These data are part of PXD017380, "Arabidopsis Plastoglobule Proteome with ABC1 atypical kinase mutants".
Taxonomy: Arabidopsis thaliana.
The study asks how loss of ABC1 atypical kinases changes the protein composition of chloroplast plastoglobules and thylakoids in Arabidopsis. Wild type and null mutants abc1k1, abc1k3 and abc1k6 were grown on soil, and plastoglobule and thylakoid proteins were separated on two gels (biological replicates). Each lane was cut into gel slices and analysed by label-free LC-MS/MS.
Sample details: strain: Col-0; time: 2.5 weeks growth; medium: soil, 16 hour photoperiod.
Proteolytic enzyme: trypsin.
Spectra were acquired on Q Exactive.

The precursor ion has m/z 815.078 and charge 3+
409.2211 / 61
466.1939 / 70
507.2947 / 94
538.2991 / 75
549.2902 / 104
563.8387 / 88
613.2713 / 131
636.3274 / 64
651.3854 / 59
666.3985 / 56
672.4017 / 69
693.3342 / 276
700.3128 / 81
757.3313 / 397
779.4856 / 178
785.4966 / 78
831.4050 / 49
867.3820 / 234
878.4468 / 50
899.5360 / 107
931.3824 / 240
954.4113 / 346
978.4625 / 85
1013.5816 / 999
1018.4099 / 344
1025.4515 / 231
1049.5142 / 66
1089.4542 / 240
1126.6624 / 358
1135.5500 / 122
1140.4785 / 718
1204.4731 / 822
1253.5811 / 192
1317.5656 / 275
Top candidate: AYLKPVLGGNIIDASC(pam)GSGM(ox)FSR (fairly high)
Calculated mass: 2442.2036 Da
Explained intensity: 86%
Backbone bonds with an ion: 13 of 22
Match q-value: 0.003
Observed mass: 2442.212 Da
Peak labels:
409.2211	y3
613.2713	y5
700.3128	y6
757.3313	y7
931.3824	y8
466.1939	y8(2+)
1018.4099	y9
1089.4542	y10
1204.4731	y11
1317.5656	y12
672.4017	b6
785.4966	b7
899.5360	b9
1013.5816	b10
507.2947	b10(2+)
1126.6624	b11
563.8387	b11(2+)
693.3342	y7-CH4SO
867.3820	y8-CH4SO
954.4113	y9-CH4SO
1025.4515	y10-CH4SO
1140.4785	y11-CH4SO
538.2991	PVLGGN internal